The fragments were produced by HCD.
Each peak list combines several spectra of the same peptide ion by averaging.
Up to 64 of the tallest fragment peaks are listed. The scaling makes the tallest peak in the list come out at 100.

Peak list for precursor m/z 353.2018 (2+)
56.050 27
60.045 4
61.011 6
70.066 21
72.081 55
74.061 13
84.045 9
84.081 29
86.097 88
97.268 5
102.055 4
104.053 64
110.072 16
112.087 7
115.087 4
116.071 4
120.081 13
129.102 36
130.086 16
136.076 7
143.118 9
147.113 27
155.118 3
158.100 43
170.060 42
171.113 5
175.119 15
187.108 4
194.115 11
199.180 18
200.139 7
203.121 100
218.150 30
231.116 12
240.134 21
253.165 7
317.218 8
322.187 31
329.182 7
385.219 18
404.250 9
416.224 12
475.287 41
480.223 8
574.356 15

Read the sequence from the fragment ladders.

Precursor m/z 353.2018 at 2+ works out to 704.389 Da neutral mass.

From the C-terminus, the y series, with water plus one proton (19.018) as its origin:
y1 147.113: +128.095 = K
y2 218.150: +71.037 = A
y3 317.218: +99.068 = V
y4 404.250: +87.032 = S
y5 475.287: +71.037 = A
y6 574.356: +99.069 = V
Step from the final y ion to the whole peptide (MH+): 131.04 = M

This spectrum was matched to MVASVAK, which has a computed mass of 704.389 Da.

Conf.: 0.99
Fragment assignments:
a2	203.121
immonium M	104.053
immonium V	72.081
y5	475.287
y1-H2O	129.102
y2	218.150
immonium K-NH3	84.081
y1	147.113
y1-NH3	130.086
y6	574.356
b2	231.116
y4-NH3++	194.115
y4	404.250
int. VA-CO	143.118
y3	317.218
y2-H2O	200.139
int. ASVA	329.182
int. VA	171.113
immonium S	60.045
int. SV	187.108